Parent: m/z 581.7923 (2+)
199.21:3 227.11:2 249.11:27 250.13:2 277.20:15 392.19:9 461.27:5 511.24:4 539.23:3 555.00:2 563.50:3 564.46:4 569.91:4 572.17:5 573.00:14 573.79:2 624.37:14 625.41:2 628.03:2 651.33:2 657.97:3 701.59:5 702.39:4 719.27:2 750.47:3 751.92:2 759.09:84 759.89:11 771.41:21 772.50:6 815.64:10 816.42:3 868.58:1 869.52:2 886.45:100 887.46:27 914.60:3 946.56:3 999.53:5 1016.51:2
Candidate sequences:
1. YLDFYNTVK (0.99)
Mods: none | Theoretical neutral mass: 1161.5706 Da | Error: -0.5 ppm | Share of listed intensity explained: 60% | Cleavages seen: 6 of 8 | Precursor neutral mass: 1161.570 Da | Residues the ladder does not order: Y1-L2, T7-V8
What each peak is: y7 (886.45) | a2 (249.11) | y7 13C (887.46) | y6 (771.41) | b2 (277.20) | y5 (624.37) | precursor-H2O++ (573.00) | b3 (392.19) | y6 13C (772.50) | y4 (461.27) | a4 (511.24) | b4 (539.23) | b6 (816.42) | b8 (1016.51) | y5 13C (625.41)

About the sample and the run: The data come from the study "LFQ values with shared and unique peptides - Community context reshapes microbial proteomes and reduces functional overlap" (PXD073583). Synthetic consortia of gut-derived bacteria were grown as single cultures, pairwise cultures and four-member communities in YCFA medium with wheat straw fiber or fructose as the carbon source. Proteomes of cell pellets and supernatants were profiled to test how community partners, versus carbon source, shape each species' protein abundance and functional overlap. Sample details: medium: YCFA medium. enzyme=trypsin. Ions fragmented via CID. MS2 resolution: low (0.5 m/z tolerance).